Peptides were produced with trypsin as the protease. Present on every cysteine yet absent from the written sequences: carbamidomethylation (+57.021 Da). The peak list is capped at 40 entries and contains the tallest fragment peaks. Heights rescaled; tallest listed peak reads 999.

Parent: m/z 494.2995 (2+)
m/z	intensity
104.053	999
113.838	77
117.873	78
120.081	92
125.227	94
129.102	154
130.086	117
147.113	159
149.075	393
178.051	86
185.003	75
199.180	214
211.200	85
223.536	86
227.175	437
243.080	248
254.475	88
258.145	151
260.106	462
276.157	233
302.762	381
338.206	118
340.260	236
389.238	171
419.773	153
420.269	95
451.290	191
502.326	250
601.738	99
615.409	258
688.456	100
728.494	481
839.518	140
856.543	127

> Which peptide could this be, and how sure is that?
MQLILLEK
Confidence in the match: secure

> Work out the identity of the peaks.
m/z 104.053: imm M
m/z 728.494: y6+
m/z 260.106: b2+
m/z 227.175: internal LI
m/z 615.409: y5+
m/z 502.326: y4+
m/z 243.080: b2-NH3+
m/z 340.260: internal LIL
m/z 276.157: y2+
m/z 199.180: internal LI-CO
m/z 389.238: y3+
m/z 147.113: y1+
m/z 129.102: y1-H2O+
m/z 419.773: y7-H2O++
m/z 258.145: y2-H2O+
m/z 839.518: y7-NH3+
m/z 856.543: y7+
m/z 130.086: y1-NH3+
m/z 420.269: y7-NH3++

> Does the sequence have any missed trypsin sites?
No site was missed.

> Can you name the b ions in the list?
b2.

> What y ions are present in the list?
y1, y2, y3, y4, y5, y6 and y7.